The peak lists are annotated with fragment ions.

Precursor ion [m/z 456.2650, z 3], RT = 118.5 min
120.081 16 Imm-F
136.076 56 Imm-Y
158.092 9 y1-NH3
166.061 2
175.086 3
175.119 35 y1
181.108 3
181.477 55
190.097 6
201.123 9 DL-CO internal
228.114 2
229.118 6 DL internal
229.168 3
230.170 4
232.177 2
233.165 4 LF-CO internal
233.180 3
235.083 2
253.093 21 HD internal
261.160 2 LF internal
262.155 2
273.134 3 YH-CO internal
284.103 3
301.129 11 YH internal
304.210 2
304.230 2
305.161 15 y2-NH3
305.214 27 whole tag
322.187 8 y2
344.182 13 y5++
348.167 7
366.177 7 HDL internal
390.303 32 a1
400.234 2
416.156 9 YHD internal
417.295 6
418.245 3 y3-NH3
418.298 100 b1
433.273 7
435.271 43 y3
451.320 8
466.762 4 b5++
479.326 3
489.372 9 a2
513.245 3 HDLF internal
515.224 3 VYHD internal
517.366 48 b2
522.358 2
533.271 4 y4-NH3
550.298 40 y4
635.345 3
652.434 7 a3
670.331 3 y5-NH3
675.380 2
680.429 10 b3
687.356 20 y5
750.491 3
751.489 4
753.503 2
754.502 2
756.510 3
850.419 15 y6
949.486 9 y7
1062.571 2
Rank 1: [TMTpro]-LVYHDLFR [99%]
PTMs: a TMTpro tag on the N-terminus
Chemical formula: C59[13C]7H100N14[15N]2O15
Matched intensity: 80%
Bond coverage: 7 of 7
Protein: Elongator complex protein 5 (Elp5, Q99L85)
Protein positions: 64-71
Organism: Mus musculus
Neutral mass: 1365.773 Da
Order not shown by the fragments: none

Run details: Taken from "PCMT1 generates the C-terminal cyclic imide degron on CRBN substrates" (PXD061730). The study's record names Homo sapiens and Mus musculus. Experimental condition: run type: fraction series; material: hippocampus; tmt channels: wild type and Crbn knockout mice (4 each); fraction: 4. Protein cleavage by trypsin. For these measurements the instrument was Orbitrap Eclipse and fragmentation was done by HCD.